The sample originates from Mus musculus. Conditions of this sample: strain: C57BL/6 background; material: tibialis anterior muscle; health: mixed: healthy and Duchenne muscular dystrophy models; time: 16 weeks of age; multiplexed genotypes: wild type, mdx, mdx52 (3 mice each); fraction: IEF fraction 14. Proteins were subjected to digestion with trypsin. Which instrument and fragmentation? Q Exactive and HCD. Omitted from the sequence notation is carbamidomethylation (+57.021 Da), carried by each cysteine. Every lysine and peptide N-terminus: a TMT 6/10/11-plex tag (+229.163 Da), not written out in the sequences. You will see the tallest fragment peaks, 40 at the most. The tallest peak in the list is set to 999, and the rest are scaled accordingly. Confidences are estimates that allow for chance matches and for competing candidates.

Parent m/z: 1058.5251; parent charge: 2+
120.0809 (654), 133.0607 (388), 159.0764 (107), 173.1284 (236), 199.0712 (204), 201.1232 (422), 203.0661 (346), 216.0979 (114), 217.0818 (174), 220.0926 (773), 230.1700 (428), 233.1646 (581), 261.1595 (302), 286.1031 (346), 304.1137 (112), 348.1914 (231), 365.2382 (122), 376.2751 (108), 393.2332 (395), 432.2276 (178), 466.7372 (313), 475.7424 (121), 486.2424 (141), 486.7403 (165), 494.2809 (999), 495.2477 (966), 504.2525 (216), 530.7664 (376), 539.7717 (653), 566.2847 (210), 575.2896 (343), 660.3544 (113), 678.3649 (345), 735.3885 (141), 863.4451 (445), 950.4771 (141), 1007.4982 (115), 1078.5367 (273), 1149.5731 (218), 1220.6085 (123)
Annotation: 120.08 [immonium F], 133.06 [y1], 159.08 [int. AS], 173.13 [int. SL-28], 199.07 [int. SE-18], 201.12 [int. SL], 203.07 [y2-17], 216.10 [int. QS], 217.08 [int. SE], 220.09 [y2], 230.17 [whole tag], 233.16 [int. LF-28], 261.16 [int. LF], 286.10 [int. SES-18], 304.11 [int. SES], 348.19 [int. SLF], 365.24 [a1], 393.23 [b1], 494.28 [b2], 660.35 [b4-18], 678.36 [b4], 735.39 [b5], 863.45 [b6], 950.48 [b7], 1007.50 [b8], 1078.54 [b9], 1149.57 [b10], 1220.61 [b11]
Possible sequences:
1. YTPSGQSGAAASESLFISN 0.99
Modified residues: only the fixed ones
Chemical formula: C89[13C]4H143N22[15N]O33
Calculated monoisotopic mass: 2115.0323 Da
Error: +1.6 ppm
Explained intensity: 70%
Protein: Fructose-bisphosphate aldolase A (Aldoa, P05064)
Protein positions: 343-361
Organism: Mus musculus
Measured neutral mass: 2115.036 Da
Termini: one end was not made by the enzyme
Order not shown by the fragments: P3-S4, S12-I17